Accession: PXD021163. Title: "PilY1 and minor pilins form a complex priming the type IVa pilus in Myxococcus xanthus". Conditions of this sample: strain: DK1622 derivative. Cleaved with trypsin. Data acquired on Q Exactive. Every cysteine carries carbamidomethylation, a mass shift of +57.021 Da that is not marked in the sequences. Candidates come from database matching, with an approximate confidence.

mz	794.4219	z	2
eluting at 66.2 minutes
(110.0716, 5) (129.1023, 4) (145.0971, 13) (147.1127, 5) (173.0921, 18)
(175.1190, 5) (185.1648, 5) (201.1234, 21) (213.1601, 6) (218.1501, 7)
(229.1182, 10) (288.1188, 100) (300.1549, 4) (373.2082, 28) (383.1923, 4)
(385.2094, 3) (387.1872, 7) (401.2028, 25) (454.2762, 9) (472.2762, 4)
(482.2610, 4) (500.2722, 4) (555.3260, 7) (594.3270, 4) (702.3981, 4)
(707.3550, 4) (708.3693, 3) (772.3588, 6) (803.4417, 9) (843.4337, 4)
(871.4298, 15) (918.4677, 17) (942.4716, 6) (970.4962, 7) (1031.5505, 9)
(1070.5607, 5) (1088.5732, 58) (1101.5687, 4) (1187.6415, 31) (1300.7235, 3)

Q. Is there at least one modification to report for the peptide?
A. No, none to report.

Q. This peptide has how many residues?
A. 15 residues in total.

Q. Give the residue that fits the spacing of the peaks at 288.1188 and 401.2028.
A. The peaks are 113.0840 apart, matching leucine or isoleucine (L/I) with residue mass 113.0841.

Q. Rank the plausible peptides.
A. TADIVGLDTFTHVAK (prob. 0.99)

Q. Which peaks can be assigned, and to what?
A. 110.0716 [Imm-H] | 129.1023 [y1-H2O+] | 145.0971 [a2+] | 147.1127 [y1+] | 173.0921 [b2+] | 185.1648 [internal IV-CO] | 201.1234 [y2-NH3+] | 213.1601 [internal IV] | 218.1501 [y2+] | 229.1182 [internal DI] | 288.1188 [b3+] | 300.1549 [internal ADI] | 373.2082 [a4+] | 383.1923 [b4-H2O+] | 385.2094 [internal DIVG] | 387.1872 [internal GLDT] | 401.2028 [b4+] | 454.2762 [y4+] | 472.2762 [a5+] | 482.2610 [b5-H2O+] | 500.2722 [b5+] | 555.3260 [y5+] | 594.3270 [y11++] | 702.3981 [y6+] | 803.4417 [y7+] | 918.4677 [y8+] | 1031.5505 [y9+] | 1070.5607 [y10-H2O+] | 1088.5732 [y10+] | 1187.6415 [y11+] | 1300.7235 [y12+]